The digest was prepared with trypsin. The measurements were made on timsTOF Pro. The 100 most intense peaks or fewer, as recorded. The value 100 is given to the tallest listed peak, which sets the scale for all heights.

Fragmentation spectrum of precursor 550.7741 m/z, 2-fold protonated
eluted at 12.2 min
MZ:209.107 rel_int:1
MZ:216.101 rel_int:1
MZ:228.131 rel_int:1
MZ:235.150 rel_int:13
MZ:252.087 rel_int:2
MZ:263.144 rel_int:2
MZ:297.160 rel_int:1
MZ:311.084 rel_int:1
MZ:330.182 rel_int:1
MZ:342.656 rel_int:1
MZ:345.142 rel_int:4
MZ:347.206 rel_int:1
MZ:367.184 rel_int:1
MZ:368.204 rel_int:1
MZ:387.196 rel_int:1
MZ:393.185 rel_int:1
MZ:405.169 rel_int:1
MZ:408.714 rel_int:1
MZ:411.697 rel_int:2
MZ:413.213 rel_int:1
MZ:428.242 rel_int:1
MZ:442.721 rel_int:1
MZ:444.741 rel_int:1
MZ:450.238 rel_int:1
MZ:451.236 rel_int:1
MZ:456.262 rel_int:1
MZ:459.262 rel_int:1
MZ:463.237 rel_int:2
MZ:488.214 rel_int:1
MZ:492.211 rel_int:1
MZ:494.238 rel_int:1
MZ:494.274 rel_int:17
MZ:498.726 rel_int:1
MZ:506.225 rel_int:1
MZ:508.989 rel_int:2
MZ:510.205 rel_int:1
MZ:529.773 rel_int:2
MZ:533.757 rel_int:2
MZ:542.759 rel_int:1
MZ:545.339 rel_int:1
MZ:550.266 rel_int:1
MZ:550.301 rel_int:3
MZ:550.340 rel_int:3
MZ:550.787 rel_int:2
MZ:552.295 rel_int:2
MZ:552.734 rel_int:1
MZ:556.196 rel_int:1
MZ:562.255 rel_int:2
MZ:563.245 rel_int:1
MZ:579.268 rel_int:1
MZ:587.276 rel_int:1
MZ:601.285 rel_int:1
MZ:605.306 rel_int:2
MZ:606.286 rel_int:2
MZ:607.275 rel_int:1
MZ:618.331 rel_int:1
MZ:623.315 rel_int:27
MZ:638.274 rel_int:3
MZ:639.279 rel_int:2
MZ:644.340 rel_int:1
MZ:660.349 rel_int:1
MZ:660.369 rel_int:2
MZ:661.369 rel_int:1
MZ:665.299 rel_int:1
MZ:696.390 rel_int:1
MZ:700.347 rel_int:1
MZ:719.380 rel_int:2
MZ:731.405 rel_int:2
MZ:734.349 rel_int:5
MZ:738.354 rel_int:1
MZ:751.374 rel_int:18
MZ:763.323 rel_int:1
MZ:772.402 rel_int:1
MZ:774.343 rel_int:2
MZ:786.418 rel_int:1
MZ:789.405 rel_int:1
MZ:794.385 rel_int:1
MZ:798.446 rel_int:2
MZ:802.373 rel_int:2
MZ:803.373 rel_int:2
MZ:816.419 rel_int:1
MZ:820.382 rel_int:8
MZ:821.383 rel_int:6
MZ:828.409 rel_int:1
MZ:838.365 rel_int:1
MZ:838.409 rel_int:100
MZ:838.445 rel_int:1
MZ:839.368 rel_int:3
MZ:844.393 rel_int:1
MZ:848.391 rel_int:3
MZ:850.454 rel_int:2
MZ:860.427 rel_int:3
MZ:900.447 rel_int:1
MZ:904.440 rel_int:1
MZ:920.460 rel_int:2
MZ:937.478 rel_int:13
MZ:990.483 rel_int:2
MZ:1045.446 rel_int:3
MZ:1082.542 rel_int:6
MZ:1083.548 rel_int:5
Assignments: 838.409 (y7) | 623.315 (y5) | 751.374 (y6) | 494.274 (y4) | 937.478 (y8) | 734.349 (y6-NH3) | 345.142 (int SQE) | 605.306 (y5-H2O) | 920.460 (y8-NH3) | 263.144 (b2) | 606.286 (y5-NH3) | 607.275 (b5) | 492.211 (int SQEF) | 347.206 (y3) | 367.184 (y6-H2O 2+) | 330.182 (y3-NH3)
Best match: YVSQEFATR
Confidence: 0.99
Formula: C49H73N13O16; Monoisotopic mass: 1099.5298 Da; Matched intensity: 57%; Backbone bonds with an ion: 6 of 8; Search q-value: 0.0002; Protein match: DNA sliding clamp PCNA (PBANKA_1441400, A0A509AR08); Neutral mass: 1099.534 Da; Order not shown by the fragments: A7-R9